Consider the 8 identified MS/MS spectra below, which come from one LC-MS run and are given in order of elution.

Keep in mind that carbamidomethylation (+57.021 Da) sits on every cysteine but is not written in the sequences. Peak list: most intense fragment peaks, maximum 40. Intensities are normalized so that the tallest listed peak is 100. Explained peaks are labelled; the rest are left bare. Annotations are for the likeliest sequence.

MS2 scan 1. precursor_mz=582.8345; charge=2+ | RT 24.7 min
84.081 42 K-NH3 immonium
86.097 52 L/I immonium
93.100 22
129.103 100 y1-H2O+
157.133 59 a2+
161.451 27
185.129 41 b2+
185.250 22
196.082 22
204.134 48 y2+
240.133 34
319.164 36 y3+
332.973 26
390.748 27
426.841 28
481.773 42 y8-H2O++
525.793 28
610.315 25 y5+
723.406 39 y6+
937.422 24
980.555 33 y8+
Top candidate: ALEKLYKDGK
Match probability: 99%

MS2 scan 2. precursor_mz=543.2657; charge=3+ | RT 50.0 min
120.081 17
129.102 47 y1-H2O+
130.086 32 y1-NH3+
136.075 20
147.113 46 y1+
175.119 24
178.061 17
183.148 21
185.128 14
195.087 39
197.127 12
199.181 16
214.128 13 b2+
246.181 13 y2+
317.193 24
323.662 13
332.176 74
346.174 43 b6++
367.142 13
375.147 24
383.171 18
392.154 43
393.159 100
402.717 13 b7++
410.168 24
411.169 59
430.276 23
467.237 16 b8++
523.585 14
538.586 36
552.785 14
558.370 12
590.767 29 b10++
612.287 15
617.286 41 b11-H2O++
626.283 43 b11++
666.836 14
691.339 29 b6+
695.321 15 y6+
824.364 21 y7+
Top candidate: GRPGWHIECSAMVK
Match probability: 99%

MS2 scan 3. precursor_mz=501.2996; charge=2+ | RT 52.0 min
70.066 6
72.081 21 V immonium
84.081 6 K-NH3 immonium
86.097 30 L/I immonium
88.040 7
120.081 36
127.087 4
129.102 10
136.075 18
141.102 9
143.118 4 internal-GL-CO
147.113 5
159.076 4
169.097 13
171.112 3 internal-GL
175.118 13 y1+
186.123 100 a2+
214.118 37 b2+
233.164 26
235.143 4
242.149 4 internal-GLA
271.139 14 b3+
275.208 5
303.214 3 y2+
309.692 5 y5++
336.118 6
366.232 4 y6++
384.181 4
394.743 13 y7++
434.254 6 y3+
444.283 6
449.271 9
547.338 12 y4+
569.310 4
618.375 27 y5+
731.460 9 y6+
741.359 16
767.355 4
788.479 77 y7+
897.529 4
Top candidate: NVGLALMKR
Match probability: 99%

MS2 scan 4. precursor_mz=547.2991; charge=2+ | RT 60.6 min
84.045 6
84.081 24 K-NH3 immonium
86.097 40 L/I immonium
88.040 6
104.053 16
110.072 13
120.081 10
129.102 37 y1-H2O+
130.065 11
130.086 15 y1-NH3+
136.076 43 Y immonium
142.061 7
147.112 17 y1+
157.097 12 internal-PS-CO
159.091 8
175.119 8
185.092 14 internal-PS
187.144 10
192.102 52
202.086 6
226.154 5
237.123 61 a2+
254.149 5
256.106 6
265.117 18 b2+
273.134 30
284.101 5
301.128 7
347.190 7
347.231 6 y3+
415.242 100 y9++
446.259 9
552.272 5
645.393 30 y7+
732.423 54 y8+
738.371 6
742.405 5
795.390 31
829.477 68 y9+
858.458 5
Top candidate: YTPSGGLASLK
Match probability: 99%
Likely also present: NWGYEVAEK (2+, m/z 548.26): b2+ 301.128, y3+ 347.190, y4+ 446.259, y6+ 738.371, y7+ 795.390

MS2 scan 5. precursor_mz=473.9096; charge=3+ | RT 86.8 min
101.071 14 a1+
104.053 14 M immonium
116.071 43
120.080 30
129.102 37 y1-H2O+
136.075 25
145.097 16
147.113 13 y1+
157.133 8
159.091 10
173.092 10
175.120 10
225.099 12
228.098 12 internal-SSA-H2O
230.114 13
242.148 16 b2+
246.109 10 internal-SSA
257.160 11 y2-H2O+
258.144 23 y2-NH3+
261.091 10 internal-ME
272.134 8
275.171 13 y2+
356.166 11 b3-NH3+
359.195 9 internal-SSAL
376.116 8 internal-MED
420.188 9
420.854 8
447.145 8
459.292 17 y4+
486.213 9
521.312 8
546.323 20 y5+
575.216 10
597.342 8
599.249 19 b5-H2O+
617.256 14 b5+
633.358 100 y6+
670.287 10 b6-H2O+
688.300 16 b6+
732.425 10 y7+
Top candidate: QLMEDAVSSALQK
Match probability: 99%

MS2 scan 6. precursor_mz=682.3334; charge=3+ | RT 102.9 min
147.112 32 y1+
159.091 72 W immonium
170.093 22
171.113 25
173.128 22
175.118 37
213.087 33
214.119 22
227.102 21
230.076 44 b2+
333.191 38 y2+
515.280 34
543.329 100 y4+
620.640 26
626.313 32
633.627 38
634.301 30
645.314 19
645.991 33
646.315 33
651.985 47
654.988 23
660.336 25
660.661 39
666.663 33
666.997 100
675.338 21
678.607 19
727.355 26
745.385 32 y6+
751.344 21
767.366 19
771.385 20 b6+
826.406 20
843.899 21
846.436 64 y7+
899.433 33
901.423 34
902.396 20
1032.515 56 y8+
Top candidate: DNVKWQNQWTSDPLWK
Match probability: 99%

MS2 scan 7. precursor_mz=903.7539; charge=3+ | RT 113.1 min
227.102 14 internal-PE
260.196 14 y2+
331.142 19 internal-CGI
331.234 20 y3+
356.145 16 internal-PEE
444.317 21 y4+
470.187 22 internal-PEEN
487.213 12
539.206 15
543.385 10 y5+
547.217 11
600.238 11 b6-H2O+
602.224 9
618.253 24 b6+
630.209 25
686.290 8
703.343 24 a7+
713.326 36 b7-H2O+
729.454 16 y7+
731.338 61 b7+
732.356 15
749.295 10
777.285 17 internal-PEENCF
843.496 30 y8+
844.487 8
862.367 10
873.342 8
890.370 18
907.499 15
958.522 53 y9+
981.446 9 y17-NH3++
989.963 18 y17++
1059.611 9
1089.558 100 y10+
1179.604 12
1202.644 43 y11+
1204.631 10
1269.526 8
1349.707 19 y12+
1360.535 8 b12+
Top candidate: LATDCGIPEENCFIMDNGEVLALK
Match probability: 99%

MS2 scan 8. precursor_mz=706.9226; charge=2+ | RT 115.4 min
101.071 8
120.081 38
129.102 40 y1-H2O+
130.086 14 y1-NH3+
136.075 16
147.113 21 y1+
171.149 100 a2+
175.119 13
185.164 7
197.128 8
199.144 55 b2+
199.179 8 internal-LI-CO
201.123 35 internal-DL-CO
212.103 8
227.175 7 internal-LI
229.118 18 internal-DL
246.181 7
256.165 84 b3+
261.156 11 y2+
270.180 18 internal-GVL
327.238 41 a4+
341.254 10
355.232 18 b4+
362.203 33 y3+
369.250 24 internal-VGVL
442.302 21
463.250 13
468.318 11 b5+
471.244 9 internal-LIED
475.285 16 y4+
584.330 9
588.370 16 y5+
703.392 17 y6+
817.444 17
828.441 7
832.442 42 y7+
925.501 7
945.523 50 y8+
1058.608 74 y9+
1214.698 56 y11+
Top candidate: VVGVLIEDLLTNK
Match probability: 99%

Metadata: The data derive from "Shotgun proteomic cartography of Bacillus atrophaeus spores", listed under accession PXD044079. The sample was taken from Bacillus atrophaeus ATCC 9372. The sample: strain: ATCC 9372; material: spores; extract: SDS-PAGE single band, trypsin digest. Digestion was done with trypsin. Run on Q Exactive HF.